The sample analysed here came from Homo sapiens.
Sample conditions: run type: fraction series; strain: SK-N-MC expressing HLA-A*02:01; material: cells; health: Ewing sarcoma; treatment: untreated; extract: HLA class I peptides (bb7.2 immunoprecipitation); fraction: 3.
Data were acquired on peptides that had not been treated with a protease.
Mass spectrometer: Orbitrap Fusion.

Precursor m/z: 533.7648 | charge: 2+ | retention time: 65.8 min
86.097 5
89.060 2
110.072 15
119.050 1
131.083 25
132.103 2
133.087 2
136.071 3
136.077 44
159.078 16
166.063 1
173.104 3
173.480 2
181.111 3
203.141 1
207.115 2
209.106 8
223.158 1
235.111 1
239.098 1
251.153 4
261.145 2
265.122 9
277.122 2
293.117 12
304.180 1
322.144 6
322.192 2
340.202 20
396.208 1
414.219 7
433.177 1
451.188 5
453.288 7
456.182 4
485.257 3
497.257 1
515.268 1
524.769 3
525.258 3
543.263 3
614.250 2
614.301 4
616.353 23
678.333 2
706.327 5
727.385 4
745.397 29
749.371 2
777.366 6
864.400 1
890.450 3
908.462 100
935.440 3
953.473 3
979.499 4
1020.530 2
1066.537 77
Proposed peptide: SAYEYIHAL
Assignment confidence: firm
PTMs: none
Molecular formula: C50H71N11O15
Precursor error: +1.8 ppm
Explained intensity: 91%
Cleavages seen: 8 of 8
Protein match: Hypoxia-inducible factor 3-alpha (HIF3A, Q9Y2N7)
Protein's organism: Homo sapiens
Measured neutral mass: 1065.515 Da
Residues whose order the peaks leave open: none
Identified fragments: 86.097: imm L/I, 110.072: imm H, 131.083: a2, 132.103: y1, 136.077: imm Y, 159.078: b2, 181.111: internal HA-CO, 203.141: y2, 207.115: internal AY-CO, 209.106: internal HA, 223.158: internal IH-CO, 235.111: internal AY, 251.153: internal IH, 265.122: internal YE-CO, 293.117: internal YE, 322.144: b3, 322.192: y3-H2O, 340.202: y3, 414.219: internal YIH, 433.177: b4-H2O, 451.188: b4, 453.288: y4, 456.182: internal YEY, 485.257: internal YIHA, 524.769: parent-H2O²⁺, 525.258: parent-NH3²⁺, 543.263: internal EYIH, 614.250: b5, 616.353: y5, 727.385: y6-H2O, 745.397: y6, 864.400: b7, 890.450: y7-H2O, 908.462: y7, 935.440: b8, 979.499: y8, 1066.537: parent